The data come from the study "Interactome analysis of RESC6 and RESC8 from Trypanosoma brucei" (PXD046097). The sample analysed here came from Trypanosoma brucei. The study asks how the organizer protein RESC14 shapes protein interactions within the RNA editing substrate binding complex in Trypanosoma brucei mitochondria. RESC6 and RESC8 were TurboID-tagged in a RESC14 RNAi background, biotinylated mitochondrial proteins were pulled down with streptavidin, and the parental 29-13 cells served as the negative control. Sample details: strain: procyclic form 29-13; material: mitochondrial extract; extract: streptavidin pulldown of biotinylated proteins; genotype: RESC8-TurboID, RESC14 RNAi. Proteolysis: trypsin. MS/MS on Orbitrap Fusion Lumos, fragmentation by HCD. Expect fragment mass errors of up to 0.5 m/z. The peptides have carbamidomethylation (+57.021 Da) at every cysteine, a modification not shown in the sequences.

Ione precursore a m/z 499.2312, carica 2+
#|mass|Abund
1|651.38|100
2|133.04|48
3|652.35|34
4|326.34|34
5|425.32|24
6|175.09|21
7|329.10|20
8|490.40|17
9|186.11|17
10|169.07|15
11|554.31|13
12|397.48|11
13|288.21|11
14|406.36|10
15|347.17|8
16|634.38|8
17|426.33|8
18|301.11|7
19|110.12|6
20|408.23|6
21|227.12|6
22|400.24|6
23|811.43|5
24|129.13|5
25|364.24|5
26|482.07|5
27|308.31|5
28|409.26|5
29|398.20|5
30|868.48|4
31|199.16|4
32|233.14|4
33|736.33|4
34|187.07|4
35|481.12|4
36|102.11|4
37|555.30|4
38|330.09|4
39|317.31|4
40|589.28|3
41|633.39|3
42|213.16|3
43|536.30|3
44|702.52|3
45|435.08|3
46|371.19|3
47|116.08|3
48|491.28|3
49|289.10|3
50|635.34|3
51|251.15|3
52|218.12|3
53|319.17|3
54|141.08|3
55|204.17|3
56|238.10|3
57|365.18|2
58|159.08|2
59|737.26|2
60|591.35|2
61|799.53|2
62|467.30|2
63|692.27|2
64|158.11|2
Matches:
- EGCPEHLR: 0.99
Mods: only the fixed ones
Chemical formula: C40H64N14O14S
Theoretical neutral mass: 996.4447 Da
Precursor error: +3.1 ppm
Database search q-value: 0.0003
Source protein: 3-hydroxyacyl-CoA dehydrogenase C-terminal domain-containing protein (Tb10.70.3190, Q38BJ2)
Location: 923-930
Taxon: Trypanosoma brucei
Precursor neutral mass: 996.448 Da
Stretches of unproven order: none
Peak assignments: 102.11 is a1+ | 110.12 is imm. H | 158.11 is y1-NH3+ | 159.08 is a2+ | 169.07 is b2-H2O+ | 175.09 is y1+ | 288.21 is y2+ | 319.17 is a3+ | 326.34 is y5++ | 329.10 is b3-H2O+ | 347.17 is b3+ | 397.48 is y6-H2O++ | 406.36 is y6++ | 408.23 is y3-NH3+ | 425.32 is y3+ | 426.33 is y3+ isotope | 490.40 is parent-H2O++ | 536.30 is y4-H2O+ | 554.31 is y4+ | 633.39 is y5-H2O+ | 634.38 is y5-NH3+ | 635.34 is y5-NH3+ isotope | 651.38 is y5+ | 652.35 is y5+ isotope | 692.27 is b6-H2O+ | 811.43 is y6+ | 868.48 is y7+